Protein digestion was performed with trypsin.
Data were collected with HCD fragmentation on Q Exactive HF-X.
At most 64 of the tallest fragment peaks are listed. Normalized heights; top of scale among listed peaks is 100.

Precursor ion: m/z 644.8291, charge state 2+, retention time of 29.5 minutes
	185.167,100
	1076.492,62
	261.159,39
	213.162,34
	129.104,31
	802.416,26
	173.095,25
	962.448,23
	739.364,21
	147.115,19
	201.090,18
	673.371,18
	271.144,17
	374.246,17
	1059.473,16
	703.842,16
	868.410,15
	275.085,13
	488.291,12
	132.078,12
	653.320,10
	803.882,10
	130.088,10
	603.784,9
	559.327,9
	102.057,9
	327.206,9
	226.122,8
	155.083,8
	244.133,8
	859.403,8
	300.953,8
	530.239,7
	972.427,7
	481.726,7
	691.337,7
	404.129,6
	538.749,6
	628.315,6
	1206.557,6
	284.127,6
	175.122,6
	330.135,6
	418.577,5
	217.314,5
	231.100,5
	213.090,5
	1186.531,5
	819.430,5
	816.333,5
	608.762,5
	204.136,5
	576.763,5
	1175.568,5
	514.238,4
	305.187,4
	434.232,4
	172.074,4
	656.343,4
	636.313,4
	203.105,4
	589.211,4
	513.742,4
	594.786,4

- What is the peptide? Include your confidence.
  LVNC(cam)ENANLNK
Posterior probability: 99%

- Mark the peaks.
  147.115 (y1) | 261.159 (y2) | 374.246 (y3) | 488.291 (y4) | 559.327 (y5) | 673.371 (y6) | 802.416 (y7) | 962.448 (y8) | 481.726 (y8++) | 1076.492 (y9) | 538.749 (y9++) | 1175.568 (y10) | 213.162 (b2) | 327.206 (b3) | 129.104 (y1-H2O) | 130.088 (y1-NH3) | 244.133 (y2-NH3) | 656.343 (y6-NH3) | 1059.473 (y9-NH3) | 530.239 (y9-NH3++) | 185.167 (a2) | 636.313 (p-NH3++) | 275.085 (internal NC(cam)) | 404.129 (internal NC(cam)E) | 102.057 (imm E)

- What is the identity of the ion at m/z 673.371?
  What appears at m/z 673.371 is y6, namely the last 6 residues (NANLNK), charge 1+.

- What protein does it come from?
  Probable cell division protein WhiA (whiA, A0A2R7ZY59, Carnobacterium divergens), residues 222 to 232; the same sequence is also encoded elsewhere (other genes: 1).

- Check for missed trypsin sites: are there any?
  Zero.